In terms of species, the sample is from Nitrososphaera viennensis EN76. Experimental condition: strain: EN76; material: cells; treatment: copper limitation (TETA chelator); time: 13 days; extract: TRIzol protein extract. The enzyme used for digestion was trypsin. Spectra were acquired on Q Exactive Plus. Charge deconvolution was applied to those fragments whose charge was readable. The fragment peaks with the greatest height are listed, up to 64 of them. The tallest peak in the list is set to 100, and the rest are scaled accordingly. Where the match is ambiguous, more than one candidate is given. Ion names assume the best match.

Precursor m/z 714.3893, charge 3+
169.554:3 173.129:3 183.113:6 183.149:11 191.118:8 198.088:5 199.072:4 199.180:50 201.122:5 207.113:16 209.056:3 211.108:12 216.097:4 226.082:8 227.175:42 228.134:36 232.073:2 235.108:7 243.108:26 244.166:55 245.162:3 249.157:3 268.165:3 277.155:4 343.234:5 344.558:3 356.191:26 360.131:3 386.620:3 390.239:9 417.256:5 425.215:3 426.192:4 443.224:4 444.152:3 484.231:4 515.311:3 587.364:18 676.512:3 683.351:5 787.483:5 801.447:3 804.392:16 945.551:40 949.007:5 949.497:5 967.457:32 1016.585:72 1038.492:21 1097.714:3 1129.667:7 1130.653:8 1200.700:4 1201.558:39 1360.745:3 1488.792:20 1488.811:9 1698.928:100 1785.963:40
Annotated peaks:
* 417.256 = y3 +NRK
* 587.364 = y5 +GI
* 787.483 = y7 +SI
* 945.551 = y9 +GT
* 1016.585 = y10 +A
* 1129.667 = y11 +I
* 1200.700 = y12 +A
* 1360.745 = y13 +C[Carbamidomethyl]
* 1488.792 = y15 +GA
* 801.447 = y16 2+ +L
* 1698.928 = y17 +P
* 1785.963 = y18 +S
* 228.134 = b2 +IN
* 356.191 = b3 +Q
* 443.224 = b4 +S
* 949.007 = y19-NH3 2+
* 211.108 = b2-NH3
* 425.215 = b4-H2O
* 173.129 = int. SI-CO
* 183.113 = int. SI-H2O
* 198.088 = int. QS-H2O
* 201.122 = int. SI
* 216.097 = int. QS
* 232.073 = int. AC[Carbamidomethyl]
* 243.108 = int. NQ
* 268.165 = int. PLG
* 360.131 = int. GAC[Carbamidomethyl]A
Best match: INQSPLGAC[Carbamidomethyl]AIAGTSIGINRK
Reliability: firm
Not ruled out: n/a
Monoisotopic mass: 2140.1423 Da | Precursor mass error: +1.8 ppm | Share of listed intensity explained: 54% | Backbone bonds with an ion: 13 of 20 | Protein match: Argininosuccinate lyase (argH, A0A060HGK0) | Position in protein: 185-205 | Protein's organism: Nitrososphaera viennensis | Measured neutral mass: 2140.146 Da